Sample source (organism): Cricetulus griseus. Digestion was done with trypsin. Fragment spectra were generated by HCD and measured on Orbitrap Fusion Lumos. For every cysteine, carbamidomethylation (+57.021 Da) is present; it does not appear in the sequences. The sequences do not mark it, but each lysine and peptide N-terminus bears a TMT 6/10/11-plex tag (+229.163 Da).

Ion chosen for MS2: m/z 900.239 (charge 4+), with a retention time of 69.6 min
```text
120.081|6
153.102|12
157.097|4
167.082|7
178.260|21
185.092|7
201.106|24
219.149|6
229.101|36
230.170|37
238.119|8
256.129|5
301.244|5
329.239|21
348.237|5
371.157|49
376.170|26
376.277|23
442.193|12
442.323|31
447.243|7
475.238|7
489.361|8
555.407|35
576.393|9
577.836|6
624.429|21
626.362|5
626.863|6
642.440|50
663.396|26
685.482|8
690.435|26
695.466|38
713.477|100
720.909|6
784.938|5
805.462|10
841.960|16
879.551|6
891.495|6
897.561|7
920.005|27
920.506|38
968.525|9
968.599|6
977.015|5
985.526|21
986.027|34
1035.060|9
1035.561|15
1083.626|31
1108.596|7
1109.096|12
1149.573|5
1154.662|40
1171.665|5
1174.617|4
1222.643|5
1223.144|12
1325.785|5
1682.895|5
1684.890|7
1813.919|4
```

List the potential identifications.
VIISAPSADAPMFVMGVNQDKYDNSLK (99%)

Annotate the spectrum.
immonium F 120.081 | int. GV 157.097 | int. PS-18 167.082 | int. PS 185.092 | int. PM-28 201.106 | int. PM 229.101 | whole tag 230.170 | int. SAP-18 238.119 | int. SAP 256.129 | a1 301.244 | b1 329.239 | int. PSAD 371.157 | int. PMF 376.170 | y1 376.277 | int. PSADA 442.193 | b2 442.323 | int. PMFV 475.238 | y2 489.361 | b3 555.407 | y3 576.393 | b4-18 624.429 | b4 642.440 | y7^2+ 663.396 | a5 685.482 | y4 690.435 | b5-18 695.466 | b5 713.477 | y8^2+ 720.909 | y9^2+ 784.938 | y5 805.462 | y10^2+ 841.960 | b7-18 879.551 | y11^2+ 891.495 | b7 897.561 | y12^2+ 920.005 | y12^2+ 13C 920.506 | y6 968.525 | b8 968.599 | y13-17^2+ 977.015 | y13^2+ 985.526 | y13^2+ 13C 986.027 | y14^2+ 1035.060 | y14^2+ 13C 1035.561 | b9 1083.626 | y15^2+ 1108.596 | y15^2+ 13C 1109.096 | b10 1154.662 | y17^2+ 1222.643 | y17^2+ 13C 1223.144 | y7 1325.785

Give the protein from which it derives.
Glyceraldehyde-3-phosphate dehydrogenase (GAPDH, P17244), residues 117 to 143 (not unique: other genes encoding it, 7).

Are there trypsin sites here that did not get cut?
The peptide has 1, after K21.